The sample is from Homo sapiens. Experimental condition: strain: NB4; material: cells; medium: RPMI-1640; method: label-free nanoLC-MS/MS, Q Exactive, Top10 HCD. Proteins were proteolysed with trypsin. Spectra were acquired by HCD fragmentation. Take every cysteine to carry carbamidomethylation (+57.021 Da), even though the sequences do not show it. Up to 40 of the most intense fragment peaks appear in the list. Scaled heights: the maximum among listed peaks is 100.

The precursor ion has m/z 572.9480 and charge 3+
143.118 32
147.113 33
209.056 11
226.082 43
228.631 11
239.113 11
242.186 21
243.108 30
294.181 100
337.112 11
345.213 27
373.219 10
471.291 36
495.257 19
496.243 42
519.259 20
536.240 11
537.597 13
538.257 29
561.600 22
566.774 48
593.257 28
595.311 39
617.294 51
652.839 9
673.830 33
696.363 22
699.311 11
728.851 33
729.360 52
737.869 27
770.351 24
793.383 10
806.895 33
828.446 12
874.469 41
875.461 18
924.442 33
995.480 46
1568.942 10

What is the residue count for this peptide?
Residue count: 15.

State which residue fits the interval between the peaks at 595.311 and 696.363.
The gap is 101.052, which matches threonine (T), residue mass 101.048.

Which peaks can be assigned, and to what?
[(147.11, "y_1"), (226.08, "b_2-NH3"), (239.11, "int. TH"), (243.11, "b_2"), (294.18, "y_2"), (496.24, "y_4"), (566.77, "y_10²⁺"), (595.31, "y_5"), (617.29, "y_11²⁺"), (673.83, "y_12²⁺"), (696.36, "y_6"), (728.85, "y_13-H2O²⁺"), (729.36, "y_13-NH3²⁺"), (737.87, "y_13²⁺"), (793.38, "b_7"), (924.44, "y_8"), (995.48, "y_9")]

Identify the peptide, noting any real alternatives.
NQQITHANNTVSN(deam)FK
Match probability: 0.99
Alternative assignments: none